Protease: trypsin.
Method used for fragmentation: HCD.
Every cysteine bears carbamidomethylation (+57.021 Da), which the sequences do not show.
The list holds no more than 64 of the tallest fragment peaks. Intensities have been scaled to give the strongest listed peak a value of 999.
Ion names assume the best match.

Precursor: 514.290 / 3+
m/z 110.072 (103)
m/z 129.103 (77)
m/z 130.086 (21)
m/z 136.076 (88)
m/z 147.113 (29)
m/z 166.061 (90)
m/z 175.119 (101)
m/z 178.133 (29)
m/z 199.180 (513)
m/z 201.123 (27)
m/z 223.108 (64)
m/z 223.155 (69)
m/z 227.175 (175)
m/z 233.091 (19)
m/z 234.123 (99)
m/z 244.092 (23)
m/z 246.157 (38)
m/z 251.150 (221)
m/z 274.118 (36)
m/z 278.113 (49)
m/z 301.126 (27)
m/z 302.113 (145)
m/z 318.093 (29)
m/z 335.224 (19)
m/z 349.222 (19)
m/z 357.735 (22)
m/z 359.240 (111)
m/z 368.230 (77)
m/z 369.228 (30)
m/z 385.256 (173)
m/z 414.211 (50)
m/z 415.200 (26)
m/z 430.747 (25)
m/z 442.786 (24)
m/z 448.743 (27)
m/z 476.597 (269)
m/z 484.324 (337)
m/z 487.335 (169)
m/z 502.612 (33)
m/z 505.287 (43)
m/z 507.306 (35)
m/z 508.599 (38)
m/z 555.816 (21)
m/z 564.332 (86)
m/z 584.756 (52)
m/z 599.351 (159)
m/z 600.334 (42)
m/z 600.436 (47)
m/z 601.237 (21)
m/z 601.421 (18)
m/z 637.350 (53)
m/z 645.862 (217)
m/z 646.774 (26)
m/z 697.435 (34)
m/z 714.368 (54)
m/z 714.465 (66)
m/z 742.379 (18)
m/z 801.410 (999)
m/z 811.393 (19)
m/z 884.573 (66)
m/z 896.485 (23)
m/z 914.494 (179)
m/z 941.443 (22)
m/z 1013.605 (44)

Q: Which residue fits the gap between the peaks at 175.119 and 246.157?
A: Subtraction gives 71.038, which matches the residue mass of alanine (A) (71.037).

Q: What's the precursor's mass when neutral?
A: Computed: 1539.848 Da. Method: (m/z − 1.00728) × 3.

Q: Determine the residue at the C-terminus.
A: That is arginine (R).

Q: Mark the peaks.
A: 175.119 (y1 +R) | 246.157 (y2 +A) | 359.240 (y3 +L) | 487.335 (y4 +K) | 714.465 (y6 +NI) | 357.735 (y6²⁺) | 884.573 (y8 +GL) | 442.786 (y8²⁺) | 1013.605 (y9 +E) | 507.306 (y9²⁺) | 564.332 (y10²⁺ +N) | 645.862 (y11²⁺ +Y) | 476.597 (y12³⁺ +H) | 251.150 (b2 +LH) | 414.211 (b3 +Y) | 941.443 (b8) | 697.435 (y6-NH3) | 349.222 (y6-NH3²⁺) | 555.816 (y10-NH3²⁺) | 637.350 (y11-NH3²⁺) | 223.155 (a2) | 110.072 (immonium H) | 136.076 (immonium Y)

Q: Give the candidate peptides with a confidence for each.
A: LHYNEGLNIKLAR
Match confidence: 0.99